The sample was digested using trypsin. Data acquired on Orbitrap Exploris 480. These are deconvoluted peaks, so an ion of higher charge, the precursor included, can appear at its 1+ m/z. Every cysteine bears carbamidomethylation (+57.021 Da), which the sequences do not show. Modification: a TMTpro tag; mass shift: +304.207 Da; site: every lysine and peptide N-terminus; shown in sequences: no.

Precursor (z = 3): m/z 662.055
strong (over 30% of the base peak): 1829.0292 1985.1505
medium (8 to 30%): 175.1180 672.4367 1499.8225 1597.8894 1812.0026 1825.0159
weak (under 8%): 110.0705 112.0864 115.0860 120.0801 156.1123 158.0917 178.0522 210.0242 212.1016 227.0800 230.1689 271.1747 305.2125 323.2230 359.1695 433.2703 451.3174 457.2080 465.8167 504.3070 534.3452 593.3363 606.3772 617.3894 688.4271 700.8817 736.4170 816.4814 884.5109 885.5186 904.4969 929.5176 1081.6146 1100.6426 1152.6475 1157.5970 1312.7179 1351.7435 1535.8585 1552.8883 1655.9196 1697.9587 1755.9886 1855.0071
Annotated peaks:
175.1180	y1+ +R
672.4367	y6+
884.5109	y8+ +PD
433.2703	b1+ +Q
504.3070	b2+ +A
617.3894	b3+ +L
688.4271	b4+ +A
816.4814	b5+ +Q
1100.6426	b8+ +AGR
1312.7179	b10+ +PD
1597.8894	b13+ +SVV
158.0917	y1-NH3+
271.1747	y2-NH3+
112.0864	immonium R-NH3
305.2125	tag ion
Leading candidate: QALAQAGRPDSVVVLR
Confidence: 90%
Molecular formula: C80[13C]7H151N25[15N]2O25
Calculated monoisotopic mass: 1983.1550 Da
Backbone bonds with an ion: 9 of 15
Order taken from the database: A6-R8, P9-D10, S11-V13, V14-L15